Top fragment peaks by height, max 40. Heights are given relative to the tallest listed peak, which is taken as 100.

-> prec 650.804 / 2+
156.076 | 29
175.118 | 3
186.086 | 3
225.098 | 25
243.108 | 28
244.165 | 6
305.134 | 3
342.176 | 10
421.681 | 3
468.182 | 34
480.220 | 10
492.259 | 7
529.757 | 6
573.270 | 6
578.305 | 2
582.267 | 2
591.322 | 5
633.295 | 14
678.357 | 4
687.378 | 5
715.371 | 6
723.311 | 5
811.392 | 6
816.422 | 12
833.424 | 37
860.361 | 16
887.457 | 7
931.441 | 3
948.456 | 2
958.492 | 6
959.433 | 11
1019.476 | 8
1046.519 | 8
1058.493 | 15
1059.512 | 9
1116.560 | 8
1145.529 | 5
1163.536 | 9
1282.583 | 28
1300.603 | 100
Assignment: HSQDPGTHVVSH - near certain, 99%
Modifications: none
Matched intensity: 73%
Bonds covered: 9 of 11
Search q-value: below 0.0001
Protein: Nucleolar protein 11 (NOL11, Q9H8H0)
Position in protein: 347-358
Protein's organism: Homo sapiens
Measured neutral mass: 1299.593 Da
Ions assigned:
y1	156.076
b2	225.098
y2	243.108
y3	342.176
b8-H2O²⁺	421.681
b4	468.182
b9²⁺	480.220
internal PGTHV	492.259
b10²⁺	529.757
b11²⁺	573.270
y5	578.305
y11²⁺	582.267
internal PGTHVV	591.322
b7	723.311
y8	833.424
b8	860.361
a9	931.441
y9	948.456
b9	959.433
b10	1058.493
b11	1145.529
y11	1163.536
precursor	1300.603

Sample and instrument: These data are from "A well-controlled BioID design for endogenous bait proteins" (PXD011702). The sample was obtained from Homo sapiens. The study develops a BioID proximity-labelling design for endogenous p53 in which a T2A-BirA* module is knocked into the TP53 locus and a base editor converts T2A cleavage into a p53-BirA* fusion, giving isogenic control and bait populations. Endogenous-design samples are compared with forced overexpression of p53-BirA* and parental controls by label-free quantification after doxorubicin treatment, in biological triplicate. Sample conditions: strain: HCT116; material: cells; treatment: doxorubicin and biotin; dose: doxorubicin 1 µM; biotin 50 µM; time: 24 h; medium: McCoy's 5A with dialyzed FBS; extract: streptavidin enrichment of biotinylated proteins. Protein digestion was performed with trypsin. Mass spectrometer: Q Exactive. Charge deconvolution was applied to those fragments whose charge was readable.